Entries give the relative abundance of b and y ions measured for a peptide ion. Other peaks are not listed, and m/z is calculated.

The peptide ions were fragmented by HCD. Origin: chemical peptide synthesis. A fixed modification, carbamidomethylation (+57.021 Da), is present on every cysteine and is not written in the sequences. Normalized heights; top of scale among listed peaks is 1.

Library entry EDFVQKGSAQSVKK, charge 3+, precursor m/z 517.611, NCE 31
* 1060.61|0.016 <y10>
* 962.46|0.016 <b9>
* 932.55|0.141 <y9>
* 804.46|0.375 <y8>
* 747.44|0.094 <y7>
* 711.39|0.312 <y13²⁺>
* 702.86|0.078 <b13²⁺>
* 660.40|0.188 <y6>
* 653.88|0.922 <y12²⁺>
* 589.37|0.281 <y5>
* 580.34|1.000 <y11²⁺>
* 530.81|0.781 <y10²⁺>
* 466.78|0.609 <y9²⁺>
* 461.31|0.484 <y4>
* 446.21|0.078 <b8²⁺>
* 402.73|0.141 <y8²⁺>
* 392.15|0.141 <b3>
* 374.28|0.078 <y3>
* 374.22|0.047 <y7²⁺>
* 330.71|0.109 <y6²⁺>
* 295.19|0.062 <y5²⁺>
* 275.21|0.250 <y2>
* 245.08|0.391 <b2>
* 231.16|0.047 <y4²⁺>
* 147.11|0.328 <y1>

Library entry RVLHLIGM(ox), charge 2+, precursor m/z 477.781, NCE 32
* 789.51|0.080 <b7>
* 732.49|0.210 <b6>
* 619.40|0.570 <b5>
* 586.30|0.030 <y5>
* 506.32|1.000 <b4>
* 449.24|0.030 <y4>
* 395.26|0.070 <b7²⁺>
* 369.26|0.120 <b3>
* 366.75|0.060 <b6²⁺>
* 336.16|0.100 <y3>
* 310.21|0.370 <b5²⁺>
* 256.18|0.010 <b2>
* 253.66|0.440 <b4²⁺>
* 223.07|0.510 <y2>
* 166.05|0.340 <y1>

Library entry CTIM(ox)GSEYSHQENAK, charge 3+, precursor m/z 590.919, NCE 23
* 1249.54|0.010 <y11>
* 976.45|0.020 <y8>
* 813.38|0.020 <y7>
* 812.82|0.020 <b14²⁺>
* 805.86|0.140 <y14²⁺>
* 795.30|0.050 <b7>
* 777.30|0.020 <b13²⁺>
* 755.34|1.000 <y13²⁺>
* 726.35|0.050 <y6>
* 698.79|0.870 <y12²⁺>
* 666.26|0.010 <b6>
* 625.28|0.590 <y11²⁺>
* 596.77|0.050 <y10²⁺>
* 589.29|0.060 <y5>
* 553.25|0.020 <y9²⁺>
* 522.21|0.070 <b4>
* 488.73|0.090 <y8²⁺>
* 407.20|0.020 <y7²⁺>
* 375.17|0.110 <b3>
* 363.68|0.020 <y6²⁺>
* 262.09|0.300 <b2>
* 218.15|0.010 <y2>
* 147.11|0.040 <y1>

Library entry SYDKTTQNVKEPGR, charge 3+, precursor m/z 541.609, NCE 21
* 1037.49|0.070 <b9>
* 938.42|0.090 <b8>
* 824.38|0.040 <b7>
* 686.86|1.000 <y12²⁺>
* 647.82|0.300 <b11²⁺>
* 629.35|0.490 <y11²⁺>
* 586.33|0.420 <y5>
* 565.30|0.840 <y10²⁺>
* 519.25|0.110 <b9²⁺>
* 514.78|0.130 <y9²⁺>
* 494.22|0.070 <b4>
* 469.71|0.150 <b8²⁺>
* 464.25|0.040 <y8²⁺>
* 458.24|0.960 <y4>
* 400.22|0.080 <y7²⁺>
* 366.13|0.160 <b3>
* 343.20|0.060 <y6²⁺>
* 329.19|0.290 <y3>
* 293.67|0.100 <y5²⁺>
* 251.10|0.280 <b2>

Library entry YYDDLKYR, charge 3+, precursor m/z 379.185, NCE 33
* 809.42|0.611 <y6>
* 694.39|0.556 <y5>
* 579.36|0.556 <y4>
* 486.74|0.389 <y7²⁺>
* 466.28|0.944 <y3>
* 405.21|0.389 <y6²⁺>
* 347.70|0.222 <y5²⁺>
* 338.18|1.000 <y2>
* 290.18|0.278 <y4²⁺>
* 175.12|0.278 <y1>

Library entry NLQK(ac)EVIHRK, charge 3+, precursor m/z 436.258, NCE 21
* 781.47|0.020 <y6>
* 655.34|0.010 <b5>
* 652.43|0.010 <y5>
* 596.86|0.180 <y9²⁺>
* 553.36|0.030 <y4>
* 540.32|1.000 <y8²⁺>
* 476.29|0.290 <y7²⁺>
* 440.27|0.040 <y3>
* 391.24|0.030 <y6²⁺>
* 356.19|0.020 <b3>
* 326.72|0.020 <y5²⁺>
* 303.21|0.010 <y2>
* 228.13|0.120 <b2>

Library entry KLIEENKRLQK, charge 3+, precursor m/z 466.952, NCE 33
* 1044.58|0.500 <y8>
* 915.54|0.500 <y7>
* 786.49|0.500 <y6>
* 672.45|0.250 <y5>
* 635.88|0.375 <y10²⁺>
* 579.34|0.937 <y9²⁺>
* 544.36|0.500 <y4>
* 522.79|0.625 <y8²⁺>
* 458.27|0.312 <y7²⁺>
* 393.75|0.250 <y6²⁺>
* 388.26|0.187 <y3>
* 355.27|0.187 <b3>
* 275.17|0.125 <y2>
* 242.19|0.312 <b2>
* 147.11|1.000 <y1>

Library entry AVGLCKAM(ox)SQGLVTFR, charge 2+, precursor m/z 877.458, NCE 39
* 1253.67|0.045 <y11>
* 1125.57|0.101 <y10>
* 1054.54|0.056 <y9>
* 907.50|0.483 <y8>
* 820.47|0.191 <y7>
* 700.38|0.101 <b7>
* 692.41|0.281 <y6>
* 635.39|0.045 <y5>
* 629.34|0.034 <b6>
* 627.34|0.034 <y11²⁺>
* 522.30|0.090 <y4>
* 501.25|0.045 <b5>
* 423.24|0.247 <y3>
* 341.22|0.124 <b4>
* 322.19|0.135 <y2>
* 228.13|1.000 <b3>
* 175.12|0.393 <y1>
* 171.11|0.494 <b2>

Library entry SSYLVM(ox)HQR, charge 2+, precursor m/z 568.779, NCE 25
* 962.49|0.240 <y7>
* 834.38|0.100 <b7>
* 799.42|0.550 <y6>
* 697.32|0.060 <b6>
* 686.34|1.000 <y5>
* 587.27|0.740 <y4>
* 550.29|0.120 <b5>
* 525.26|0.340 <y8²⁺>
* 481.75|1.000 <y7²⁺>
* 451.22|0.380 <b4>
* 440.24|0.360 <y3>
* 400.22|0.420 <y6²⁺>
* 343.67|0.060 <y5²⁺>
* 338.13|0.600 <b3>
* 303.18|0.300 <y2>
* 175.12|0.160 <y1>
* 175.07|0.090 <b2>

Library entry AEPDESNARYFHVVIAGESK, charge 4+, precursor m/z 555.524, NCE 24
* 961.47|0.010 <y17²⁺>
* 903.96|0.010 <y16²⁺>
* 802.47|0.010 <y8>
* 703.40|0.060 <y7>
* 673.67|1.000 <y18³⁺>
* 641.32|0.050 <y17³⁺>
* 604.33|0.050 <y6>
* 602.98|0.030 <y16³⁺>
* 559.96|0.010 <y15³⁺>
* 491.25|0.020 <y5>
* 234.14|0.050 <y2>
* 201.09|0.170 <b2>

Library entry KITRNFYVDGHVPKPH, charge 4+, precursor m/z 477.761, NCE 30
* 1194.63|0.030 <b10>
* 715.88|0.020 <b12²⁺>
* 666.35|0.240 <b11²⁺>
* 597.82|0.150 <b10²⁺>
* 593.98|0.220 <y15³⁺>
* 577.35|0.080 <y5>
* 574.80|0.020 <y10²⁺>
* 569.31|0.080 <b9²⁺>
* 556.29|0.190 <y14³⁺>
* 511.79|0.020 <b8²⁺>
* 493.26|0.040 <y9²⁺>
* 478.28|1.000 <y4>
* 477.59|0.160 <b12³⁺>
* 462.26|0.050 <b7²⁺>
* 444.57|0.290 <b11³⁺>
* 443.73|0.020 <y8²⁺>
* 386.22|0.140 <y7²⁺>
* 381.22|0.040 <y3>
* 357.71|0.020 <y6²⁺>
* 289.18|0.040 <y5²⁺>
* 253.13|0.650 <y2>
* 239.64|0.120 <y4²⁺>
* 156.08|0.280 <y1>

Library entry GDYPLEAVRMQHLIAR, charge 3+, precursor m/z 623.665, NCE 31
* 868.48|0.020 <y7>
* 848.97|0.080 <y14²⁺>
* 767.44|1.000 <y13²⁺>
* 718.91|0.410 <y12²⁺>
* 662.37|0.430 <y11²⁺>
* 609.38|0.020 <y5>
* 597.85|0.190 <y10²⁺>
* 562.33|0.050 <y9²⁺>
* 512.80|0.030 <y8²⁺>
* 472.32|0.030 <y4>
* 433.17|0.020 <b4>
* 359.24|0.020 <y3>
* 336.12|0.030 <b3>
* 175.12|0.040 <y1>
* 173.06|0.020 <b2>

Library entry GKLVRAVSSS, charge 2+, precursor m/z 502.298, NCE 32
* 898.55|0.050 <b9>
* 818.47|1.000 <y8>
* 811.51|0.120 <b8>
* 724.48|0.230 <b7>
* 705.39|0.490 <y7>
* 625.41|0.070 <b6>
* 606.32|0.150 <y6>
* 554.38|0.060 <b5>
* 449.78|0.050 <b9²⁺>
* 406.26|0.030 <b8²⁺>
* 398.28|0.030 <b4>
* 362.75|0.040 <b7²⁺>
* 299.21|0.140 <b3>
* 280.11|0.050 <y3>
* 193.08|0.180 <y2>
* 186.12|0.400 <b2>
* 106.05|0.100 <y1>

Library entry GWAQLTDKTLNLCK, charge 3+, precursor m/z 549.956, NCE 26
* 1205.66|0.020 <y10>
* 1092.57|0.030 <y9>
* 991.52|0.010 <y8>
* 876.50|0.020 <y7>
* 748.40|0.030 <y6>
* 702.88|1.000 <y12²⁺>
* 667.36|0.150 <y11²⁺>
* 647.35|0.030 <y5>
* 603.33|0.160 <y10²⁺>
* 546.79|0.100 <y9²⁺>
* 534.27|0.060 <y4>
* 496.27|0.020 <y8²⁺>
* 450.73|0.020 <b8²⁺>
* 438.75|0.010 <y7²⁺>
* 420.23|0.020 <y3>
* 315.15|0.040 <b3>
* 307.14|0.040 <y2>
* 244.11|0.350 <b2>
* 147.11|0.020 <y1>